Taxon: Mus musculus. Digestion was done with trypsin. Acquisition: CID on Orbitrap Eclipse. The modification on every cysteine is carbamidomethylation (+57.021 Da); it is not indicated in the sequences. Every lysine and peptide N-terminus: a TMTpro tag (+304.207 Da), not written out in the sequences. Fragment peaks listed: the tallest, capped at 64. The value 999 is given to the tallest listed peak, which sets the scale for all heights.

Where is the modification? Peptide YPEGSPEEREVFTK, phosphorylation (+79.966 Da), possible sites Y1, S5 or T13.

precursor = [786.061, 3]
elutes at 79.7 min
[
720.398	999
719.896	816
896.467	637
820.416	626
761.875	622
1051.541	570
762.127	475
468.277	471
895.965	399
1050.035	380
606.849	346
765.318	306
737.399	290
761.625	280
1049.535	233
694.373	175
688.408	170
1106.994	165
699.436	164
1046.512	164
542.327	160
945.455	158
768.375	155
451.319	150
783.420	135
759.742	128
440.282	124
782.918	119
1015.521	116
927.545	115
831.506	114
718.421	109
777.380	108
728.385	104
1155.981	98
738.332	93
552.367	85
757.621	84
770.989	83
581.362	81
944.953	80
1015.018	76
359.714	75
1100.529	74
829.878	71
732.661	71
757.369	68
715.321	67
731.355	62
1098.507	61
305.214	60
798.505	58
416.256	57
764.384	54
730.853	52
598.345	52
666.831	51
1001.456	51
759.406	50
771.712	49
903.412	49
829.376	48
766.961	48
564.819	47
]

Supporting ion data: b1 at 468.277, b3 at 694.373 and y13^2 at 944.953. Fit: S5, not Y1. S5, not T13, is consistent with y7^2 at 606.849, y3 at 699.436 and y9^2 at 719.896. Modification site S5, peptide YPEGS(ph)PEEREVFTK.

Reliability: 0.99
Peaks accounted for: 305.214 is cleaved tag, 440.282 is a1, 451.319 is y1, 468.277 is b1, 542.327 is y6^2, 552.367 is y2, 606.849 is y7^2, 694.373 is b3, 699.436 is y3, 715.321 is b9^2, 719.896 is y9^2, 720.398 is y9^2 13C, 730.853 is b10-98^2, 731.355 is b10-98^2 13C, 782.918 is y11-98^2, 783.420 is y11-98^2 13C, 798.505 is y4, 820.416 is b5-98, 829.376 is b11^2, 829.878 is b11^2 13C, 895.965 is y13-98^2, 896.467 is y13-98^2 13C, 927.545 is y5, 944.953 is y13^2, 945.455 is y13^2 13C, 1046.512 is b7-98